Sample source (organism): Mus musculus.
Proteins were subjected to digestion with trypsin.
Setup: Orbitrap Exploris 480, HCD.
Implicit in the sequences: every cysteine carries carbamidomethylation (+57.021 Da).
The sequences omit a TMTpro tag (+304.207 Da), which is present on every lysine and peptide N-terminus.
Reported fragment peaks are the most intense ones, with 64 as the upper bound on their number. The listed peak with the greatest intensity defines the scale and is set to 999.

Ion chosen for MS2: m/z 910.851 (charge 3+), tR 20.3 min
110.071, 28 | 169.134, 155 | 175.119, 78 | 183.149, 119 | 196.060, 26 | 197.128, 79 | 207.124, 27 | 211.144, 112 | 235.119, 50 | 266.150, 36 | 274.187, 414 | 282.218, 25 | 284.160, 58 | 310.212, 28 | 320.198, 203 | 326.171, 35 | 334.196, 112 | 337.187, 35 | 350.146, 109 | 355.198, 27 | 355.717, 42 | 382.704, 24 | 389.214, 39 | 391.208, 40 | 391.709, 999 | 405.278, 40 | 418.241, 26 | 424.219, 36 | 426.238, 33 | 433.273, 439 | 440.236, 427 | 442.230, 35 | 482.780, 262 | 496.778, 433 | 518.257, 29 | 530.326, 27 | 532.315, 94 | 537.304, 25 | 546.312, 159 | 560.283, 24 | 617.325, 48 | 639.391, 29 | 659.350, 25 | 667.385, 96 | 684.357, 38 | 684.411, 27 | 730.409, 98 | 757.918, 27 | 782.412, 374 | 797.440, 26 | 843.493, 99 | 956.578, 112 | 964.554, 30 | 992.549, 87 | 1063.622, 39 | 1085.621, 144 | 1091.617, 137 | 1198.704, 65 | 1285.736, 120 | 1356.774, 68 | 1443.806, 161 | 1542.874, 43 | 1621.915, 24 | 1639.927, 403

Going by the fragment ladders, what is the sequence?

The precursor at m/z 910.851, charge 3+, has a neutral mass of 2729.531 Da.

y ladder, read from the C-terminal end, beginning with water plus a proton (19.018):
y1 175.119: +156.101 = R
y2 274.187: +99.068 = V
y3 389.214: +115.027 = D
y4 518.257: +129.043 = E
y5 617.325: +99.068 = V
y6 730.409: +113.084 = L/I
y7 843.493: +113.084 = L/I
y8 956.578: +113.085 = L/I
y9 1085.621: +129.043 = E
y10 1198.704: +113.083 = L/I
y11 1285.736: +87.032 = S
y12 1356.774: +71.038 = A
y13 1443.806: +87.032 = S
y14 1542.874: +99.068 = V
y15 1639.927: +97.053 = P
Gap from the last y ion to MH+: 1090.61 = a gap, left open

b ladder, starting at 1.007 for a proton, read from the N-terminus:
b1 433.273: +432.266 = Q with the terminal +304.21
b2 530.326: +97.053 = P
b3 667.385: +137.059 = H
b4 782.412: +115.027 = D
b6 992.549: +210.137 = a mass that would fit L/I + P
b7 1091.617: +99.068 = V

Partial sequence: QPHD[210.137]VPVSASLELLLVEDVR. I and L are not distinguished.

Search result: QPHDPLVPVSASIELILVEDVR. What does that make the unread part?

PL weighs 210.137, for the gap of 210.137.
Whole peptide: calculated 2729.529 Da, measured 2729.531.

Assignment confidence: 99%
Fragment matches:
* 175.119 = y1
* 274.187 = y2
* 389.214 = y3
* 518.257 = y4
* 617.325 = y5
* 730.409 = y6
* 843.493 = y7
* 956.578 = y8
* 1085.621 = y9
* 1198.704 = y10
* 1285.736 = y11
* 1356.774 = y12
* 1443.806 = y13
* 1542.874 = y14
* 1639.927 = y15
* 433.273 = b1
* 530.326 = b2
* 667.385 = b3
* 334.196 = b3(2+)
* 782.412 = b4
* 391.709 = b4(2+)
* 440.236 = b5(2+)
* 992.549 = b6
* 496.778 = b6(2+)
* 1091.617 = b7
* 546.312 = b7(2+)
* 1621.915 = y15-18
* 382.704 = b4-18(2+)
* 537.304 = b7-18(2+)
* 757.918 = b12-18(2+)
* 405.278 = a1
* 639.391 = a3
* 964.554 = a6
* 1063.622 = a7
* 169.134 = internal-VP-28
* 183.149 = internal-PL-28
* 197.128 = internal-VP
* 207.124 = internal-PH-28
* 211.144 = internal-PL
* 235.119 = internal-PH
* 266.150 = internal-PVS-18
* 284.160 = internal-PVS
* 310.212 = internal-PLV
* 326.171 = internal-DPL
* 350.146 = internal-PHD
* 355.198 = internal-PVSA
* 442.230 = internal-PVSAS
* 560.283 = internal-PHDPL
* 659.350 = internal-PHDPLV
* 110.071 = imm H